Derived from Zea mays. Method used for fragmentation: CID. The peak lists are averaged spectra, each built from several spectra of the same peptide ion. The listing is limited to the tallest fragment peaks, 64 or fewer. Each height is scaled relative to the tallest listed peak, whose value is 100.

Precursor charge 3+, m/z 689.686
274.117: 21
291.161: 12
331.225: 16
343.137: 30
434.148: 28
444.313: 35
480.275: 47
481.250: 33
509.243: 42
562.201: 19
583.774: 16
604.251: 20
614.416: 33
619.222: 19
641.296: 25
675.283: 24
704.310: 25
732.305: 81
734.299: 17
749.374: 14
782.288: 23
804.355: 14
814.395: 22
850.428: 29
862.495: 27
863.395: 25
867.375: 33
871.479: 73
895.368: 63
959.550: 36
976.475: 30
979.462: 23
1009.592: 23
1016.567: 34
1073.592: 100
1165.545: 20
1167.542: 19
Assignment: IC[Carbamidomethyl]C[Carbamidomethyl]IGAGYVGGPTM[Oxidation]AVIALK 99%
Monoisotopic mass: 2066.0363 Da
Bond coverage: 13 of 19
Stretches of unproven order: I1-C2, I4-G5, T13-M14, A15-V16, A18-K20
Identified fragments: 331.225 [y3], 444.313 [y4], 614.416 [y6], 862.495 [y8], 959.550 [y9], 480.275 [y9++], 1016.567 [y10], 1073.592 [y11], 274.117 [b2], 434.148 [b3], 604.251 [b5], 675.283 [b6], 732.305 [b7], 895.368 [b8], 1009.592 [y11-CH4SO], 704.310 [a7], 867.375 [a8]